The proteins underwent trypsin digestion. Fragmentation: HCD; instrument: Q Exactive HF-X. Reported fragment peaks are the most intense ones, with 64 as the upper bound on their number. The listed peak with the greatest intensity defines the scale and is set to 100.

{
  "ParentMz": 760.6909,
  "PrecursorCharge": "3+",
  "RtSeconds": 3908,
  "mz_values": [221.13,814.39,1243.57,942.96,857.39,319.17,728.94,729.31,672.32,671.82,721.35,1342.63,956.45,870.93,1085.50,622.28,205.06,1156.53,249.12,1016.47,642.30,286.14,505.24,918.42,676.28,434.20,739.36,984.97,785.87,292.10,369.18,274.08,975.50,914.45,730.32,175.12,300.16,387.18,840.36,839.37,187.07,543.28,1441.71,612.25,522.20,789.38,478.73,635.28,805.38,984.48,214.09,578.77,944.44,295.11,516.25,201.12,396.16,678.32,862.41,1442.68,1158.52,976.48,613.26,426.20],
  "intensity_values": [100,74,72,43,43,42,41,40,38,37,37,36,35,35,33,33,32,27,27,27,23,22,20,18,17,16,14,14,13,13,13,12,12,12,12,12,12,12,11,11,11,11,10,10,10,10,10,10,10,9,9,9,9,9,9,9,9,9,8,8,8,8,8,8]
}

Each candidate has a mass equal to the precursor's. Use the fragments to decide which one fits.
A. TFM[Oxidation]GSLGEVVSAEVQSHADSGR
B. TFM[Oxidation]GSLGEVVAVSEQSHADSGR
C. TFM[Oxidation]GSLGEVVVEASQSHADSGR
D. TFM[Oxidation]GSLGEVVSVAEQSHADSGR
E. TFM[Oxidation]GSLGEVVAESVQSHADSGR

TFM[Oxidation]GSLGEVVSAEVQSHADSGR, labeled A. Ion types: b and y; matched: 26 for A, 21 for B, 21 for C, 23 for D and 23 for E.

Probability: 0.99
Labelled peaks: 175.12 -> y1, 187.07 -> internal GE, 201.12 -> internal SL, 205.06 -> internal M[Oxidation]G, 221.13 -> a2, 249.12 -> b2, 274.08 -> internal M[Oxidation]GS-H2O, 286.14 -> internal GEV, 292.10 -> internal M[Oxidation]GS, 295.11 -> internal FM[Oxidation], 300.16 -> internal LGE, 319.17 -> y3, 396.16 -> b3, 434.20 -> y4, 478.73 -> y9++, 505.24 -> y5, 578.77 -> y11++, 622.28 -> y12++, 635.28 -> b6-H2O, 642.30 -> y6, 671.82 -> y13++, 672.32 -> y13++ isotope, 721.35 -> y14++, 739.36 -> p-CH4SO+++, 785.87 -> y15++, 805.38 -> y16-H2O++, 814.39 -> y16++, 839.37 -> b8, 840.36 -> y8-NH3, 857.39 -> y8, 870.93 -> y17++, 914.45 -> y18++, 942.96 -> y19++, 956.45 -> y9, 984.48 -> y20-CH4SO++, 984.97 -> y20-CH4SO++ isotope, 1016.47 -> y20++, 1085.50 -> y10, 1156.53 -> y11, 1243.57 -> y12, 1342.63 -> y13, 1441.71 -> y14